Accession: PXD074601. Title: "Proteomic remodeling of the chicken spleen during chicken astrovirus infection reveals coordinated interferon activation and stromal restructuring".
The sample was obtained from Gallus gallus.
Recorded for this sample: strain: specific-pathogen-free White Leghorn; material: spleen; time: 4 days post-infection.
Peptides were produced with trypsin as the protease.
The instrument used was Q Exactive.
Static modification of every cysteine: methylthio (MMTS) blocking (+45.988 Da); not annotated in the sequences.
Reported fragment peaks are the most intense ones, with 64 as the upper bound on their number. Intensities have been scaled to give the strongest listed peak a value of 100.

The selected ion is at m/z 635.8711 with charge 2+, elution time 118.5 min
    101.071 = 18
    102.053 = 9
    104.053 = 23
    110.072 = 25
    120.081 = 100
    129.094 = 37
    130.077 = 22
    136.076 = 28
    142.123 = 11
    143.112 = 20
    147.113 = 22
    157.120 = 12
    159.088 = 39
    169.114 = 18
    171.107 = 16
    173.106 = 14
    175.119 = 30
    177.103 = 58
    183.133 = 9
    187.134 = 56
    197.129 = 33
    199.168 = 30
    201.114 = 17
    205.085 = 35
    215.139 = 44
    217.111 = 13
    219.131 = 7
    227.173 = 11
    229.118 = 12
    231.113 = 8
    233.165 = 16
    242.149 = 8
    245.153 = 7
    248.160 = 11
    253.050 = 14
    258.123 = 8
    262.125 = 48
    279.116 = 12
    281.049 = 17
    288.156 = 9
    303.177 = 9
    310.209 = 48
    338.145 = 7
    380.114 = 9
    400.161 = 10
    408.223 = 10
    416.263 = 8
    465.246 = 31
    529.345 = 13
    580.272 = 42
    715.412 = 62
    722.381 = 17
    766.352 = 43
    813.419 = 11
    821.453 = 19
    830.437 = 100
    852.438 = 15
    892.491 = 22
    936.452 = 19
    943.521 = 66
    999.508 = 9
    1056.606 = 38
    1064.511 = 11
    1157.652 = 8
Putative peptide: LTLLDGELLQR
P(correct): 0.99
Mods: none
Precursor mass error: -1.3 ppm
Intensity explained: 31%
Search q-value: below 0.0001
Order not fixed by the main ion series: G6-E7
What each peak is: {"101.071": "immonium Q", "175.119": "y1+", "197.129": "b2-H2O+", "215.139": "b2+", "303.177": "y2+", "310.209": "b3-H2O+", "416.263": "y3+", "529.345": "y4+", "715.412": "y6+", "830.437": "y7+", "943.521": "y8+", "1056.606": "y9+", "1157.652": "y10+"}